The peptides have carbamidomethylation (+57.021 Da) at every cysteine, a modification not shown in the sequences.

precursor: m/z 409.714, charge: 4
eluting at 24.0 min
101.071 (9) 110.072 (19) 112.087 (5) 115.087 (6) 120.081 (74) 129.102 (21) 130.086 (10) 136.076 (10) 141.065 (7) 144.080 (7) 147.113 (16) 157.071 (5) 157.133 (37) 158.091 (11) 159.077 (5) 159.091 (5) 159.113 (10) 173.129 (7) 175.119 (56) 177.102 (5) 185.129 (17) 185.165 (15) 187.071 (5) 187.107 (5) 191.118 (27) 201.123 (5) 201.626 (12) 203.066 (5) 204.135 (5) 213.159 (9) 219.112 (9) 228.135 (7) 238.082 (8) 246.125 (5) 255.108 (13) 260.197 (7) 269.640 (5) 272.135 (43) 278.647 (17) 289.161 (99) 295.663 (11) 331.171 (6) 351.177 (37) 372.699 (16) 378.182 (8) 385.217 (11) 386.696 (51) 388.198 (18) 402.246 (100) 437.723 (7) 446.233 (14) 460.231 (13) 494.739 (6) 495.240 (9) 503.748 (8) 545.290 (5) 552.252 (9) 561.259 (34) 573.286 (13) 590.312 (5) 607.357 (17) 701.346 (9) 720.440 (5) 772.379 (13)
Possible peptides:
- ALNHHQAFSDIINR: 99%
Chemical formula: C71H110N24O21 | Bonds covered: 10 of 13 | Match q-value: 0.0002 | Stretches of unproven order: A1-L2, N3-H5
Assignments:
| m/z | ion |
|---|---|
| 101.071 | imm(Q) |
| 110.072 | imm(H) |
| 112.087 | imm(R-NH3) |
| 120.081 | imm(F) |
| 157.133 | a2 |
| 158.091 | y1-NH3 |
| 175.119 | y1 |
| 185.129 | b2 |
| 191.118 | int AF-CO |
| 201.626 | y3++ |
| 203.066 | int SD |
| 219.112 | int AF |
| 228.135 | int LN |
| 272.135 | y2-NH3 |
| 289.161 | y2 |
| 351.177 | b6++ |
| 378.182 | b7-NH3++ |
| 385.217 | y3-NH3 |
| 386.696 | b7++ |
| 402.246 | y3 |
| 460.231 | b8++ |
| 494.739 | b9-H2O++ |
| 503.748 | b9++ |
| 545.290 | a5 |
| 552.252 | b10-H2O++ |
| 561.259 | b10++ |
| 573.286 | b5 |
| 701.346 | b6 |
| 772.379 | b7 |

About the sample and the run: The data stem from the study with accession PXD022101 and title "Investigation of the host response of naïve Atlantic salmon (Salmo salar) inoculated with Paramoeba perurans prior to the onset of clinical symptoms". This one is from Salmo salar. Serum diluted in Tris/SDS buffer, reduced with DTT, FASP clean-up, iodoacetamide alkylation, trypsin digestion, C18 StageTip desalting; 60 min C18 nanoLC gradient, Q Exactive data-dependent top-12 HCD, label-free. Sample conditions: material: blood serum. The proteins were cleaved with trypsin. The peptide ions were fragmented by HCD; the mass spectrometer was Q Exactive.